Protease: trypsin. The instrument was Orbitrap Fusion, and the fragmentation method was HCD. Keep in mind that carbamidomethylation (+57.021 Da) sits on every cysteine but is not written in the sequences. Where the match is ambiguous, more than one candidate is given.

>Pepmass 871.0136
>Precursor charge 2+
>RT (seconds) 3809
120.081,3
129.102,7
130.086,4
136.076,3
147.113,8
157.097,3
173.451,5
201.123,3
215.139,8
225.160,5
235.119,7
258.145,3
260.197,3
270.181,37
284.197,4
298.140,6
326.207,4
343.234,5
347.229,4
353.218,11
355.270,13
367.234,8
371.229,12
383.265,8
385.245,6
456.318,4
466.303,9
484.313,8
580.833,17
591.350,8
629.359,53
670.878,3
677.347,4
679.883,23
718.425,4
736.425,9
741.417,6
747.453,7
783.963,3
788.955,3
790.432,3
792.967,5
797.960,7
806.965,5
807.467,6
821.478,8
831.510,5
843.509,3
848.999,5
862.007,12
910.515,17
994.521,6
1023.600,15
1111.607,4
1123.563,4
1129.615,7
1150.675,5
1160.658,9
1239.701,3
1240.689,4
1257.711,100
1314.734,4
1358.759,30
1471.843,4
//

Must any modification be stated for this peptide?
No modifications to list.

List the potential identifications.
#1 VGLITPHLYRPFSIK (0.99)

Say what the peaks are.
120.081 immonium F
129.102 a2
130.086 y1-NH3
136.076 immonium Y
147.113 y1
157.097 b2
201.123 internal-SI
215.139 internal-IT
235.119 internal-PH
260.197 y2
270.181 b3
284.197 internal-GLI
347.229 y3
355.270 a4
383.265 b4
385.245 internal-GLIT
456.318 a5
466.303 b5-H2O
484.313 b5
580.833 y9^2
591.350 y5
629.359 y10^2
670.878 y11-H2O^2
679.883 y11^2
718.425 b7
736.425 y12^2
741.417 b13^2
747.453 y6
783.963 y13-H2O^2
788.955 b14-H2O^2
792.967 y13^2
797.960 b14^2
821.478 y14^2
831.510 b8
862.007 parent-H2O^2
910.515 y7
1023.600 y8
1150.675 b10
1160.658 y9
1239.701 y10-H2O
1240.689 y10-NH3
1257.711 y10
1358.759 y11
1471.843 y12